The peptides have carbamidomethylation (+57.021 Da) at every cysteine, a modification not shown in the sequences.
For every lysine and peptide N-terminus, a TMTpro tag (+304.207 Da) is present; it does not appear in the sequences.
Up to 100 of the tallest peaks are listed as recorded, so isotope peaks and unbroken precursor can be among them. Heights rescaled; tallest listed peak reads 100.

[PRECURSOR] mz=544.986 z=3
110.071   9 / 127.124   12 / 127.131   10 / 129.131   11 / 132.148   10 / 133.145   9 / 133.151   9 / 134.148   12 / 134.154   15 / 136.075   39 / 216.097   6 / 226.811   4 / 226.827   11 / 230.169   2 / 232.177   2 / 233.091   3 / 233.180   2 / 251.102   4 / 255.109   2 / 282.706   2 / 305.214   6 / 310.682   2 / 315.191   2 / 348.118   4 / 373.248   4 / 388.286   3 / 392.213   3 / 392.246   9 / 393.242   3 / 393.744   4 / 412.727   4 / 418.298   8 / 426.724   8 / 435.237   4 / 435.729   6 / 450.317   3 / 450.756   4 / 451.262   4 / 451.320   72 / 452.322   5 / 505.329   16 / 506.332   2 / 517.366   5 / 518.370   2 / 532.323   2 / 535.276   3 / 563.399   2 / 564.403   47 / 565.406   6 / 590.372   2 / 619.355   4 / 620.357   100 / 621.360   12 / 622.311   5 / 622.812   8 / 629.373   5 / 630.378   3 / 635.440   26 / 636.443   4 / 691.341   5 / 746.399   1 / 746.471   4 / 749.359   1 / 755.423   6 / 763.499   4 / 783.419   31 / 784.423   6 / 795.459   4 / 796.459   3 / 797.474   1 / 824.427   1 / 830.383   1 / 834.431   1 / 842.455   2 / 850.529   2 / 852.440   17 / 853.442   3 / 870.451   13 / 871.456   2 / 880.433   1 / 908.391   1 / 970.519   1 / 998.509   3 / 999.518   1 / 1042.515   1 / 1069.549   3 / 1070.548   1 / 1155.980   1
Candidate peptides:
1) SIDYSQALK 99%
Molecular formula: C61[13C]14H123N13[15N]4O22
Calculated mass: 1631.9380 Da
Protein match: Xanthine dehydrogenase, C-terminal subunit (xdhB, Q6MJY2)
Residues: 49-57
Taxon: Bdellovibrio bacteriovorus
Stretches of unproven order: none
Peaks accounted for: 127.124 reporter, 127.131 reporter, 129.131 reporter, 132.148 reporter, 133.145 reporter, 133.151 reporter, 134.148 reporter, 134.154 reporter, 136.075 imm. Y, 216.097 int SQ, 233.091 int YS-H2O, 251.102 int YS, 282.706 y2^2, 305.214 intact tag, 392.246 b1, 451.320 y1, 452.322 y1 iso1, 505.329 b2, 506.332 b2 iso1, 564.403 y2, 565.406 y2 iso1, 620.357 b3, 621.360 b3 iso1, 635.440 y3, 636.443 y3 iso1, 746.471 y4-NH3, 755.423 a4, 763.499 y4, 783.419 b4, 784.423 b4 iso1, 842.455 a5, 850.529 y5, 852.440 b5-H2O, 853.442 b5-H2O iso1, 870.451 b5, 871.456 b5 iso1, 970.519 a6, 998.509 b6, 999.518 b6 iso1, 1069.549 b7, 1070.548 b7 iso1

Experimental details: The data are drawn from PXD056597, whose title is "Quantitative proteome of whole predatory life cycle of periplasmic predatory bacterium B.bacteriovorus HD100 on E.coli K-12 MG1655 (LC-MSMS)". Material from Bdellovibrio bacteriovorus HD100 was analysed. Conditions of this sample: strain: HD100 and K-12 MG1655; material: cell pellet; genotype: wild type; medium: Ca/HEPES buffer. The proteins had been digested by trypsin. Measurements were performed with Orbitrap Fusion Lumos as the instrument.